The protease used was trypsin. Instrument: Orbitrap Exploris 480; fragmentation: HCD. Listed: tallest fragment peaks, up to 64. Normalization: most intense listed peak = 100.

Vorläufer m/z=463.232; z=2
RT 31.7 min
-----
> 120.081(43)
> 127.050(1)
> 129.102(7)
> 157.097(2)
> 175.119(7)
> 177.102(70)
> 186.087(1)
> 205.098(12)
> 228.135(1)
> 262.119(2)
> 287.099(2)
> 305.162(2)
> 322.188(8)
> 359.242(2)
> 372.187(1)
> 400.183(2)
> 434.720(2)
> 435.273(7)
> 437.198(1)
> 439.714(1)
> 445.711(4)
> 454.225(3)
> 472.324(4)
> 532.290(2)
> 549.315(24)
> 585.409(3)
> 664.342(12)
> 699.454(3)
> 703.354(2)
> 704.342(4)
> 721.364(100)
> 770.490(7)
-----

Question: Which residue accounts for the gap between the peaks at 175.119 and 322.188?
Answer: Observed difference: 147.069. Matching residue: phenylalanine (F). Residue mass: 147.068.

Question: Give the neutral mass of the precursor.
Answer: By the relation M = (m/z − 1.00728) × 2, M is 924.449 Da.

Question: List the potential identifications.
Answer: GFGDNLFR
Confidence: confident, 99%

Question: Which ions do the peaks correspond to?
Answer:
* 120.08 = immonium F
* 175.12 = y1+
* 177.10 = a2+
* 205.10 = b2+
* 228.14 = int(NL)
* 262.12 = b3+
* 287.10 = int(GDN)
* 305.16 = y2-NH3+
* 322.19 = y2+
* 400.18 = int(GDNL)
* 434.72 = y7++
* 435.27 = y3+
* 454.23 = precursor-H2O++
* 532.29 = y4-NH3+
* 549.32 = y4+
* 664.34 = y5+
* 703.35 = y6-H2O+
* 704.34 = y6-NH3+
* 721.36 = y6+

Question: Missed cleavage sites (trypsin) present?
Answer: None present.

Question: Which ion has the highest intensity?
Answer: m/z 721.364 is y6+: the last 6 residues (GDNLFR), charge 1+.

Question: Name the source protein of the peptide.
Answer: 3-isopropylmalate dehydratase small subunit (Celly_2758, F0RAZ8, Cellulophaga lytica), residues 39 to 46.

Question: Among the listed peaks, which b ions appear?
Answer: b2 and b3.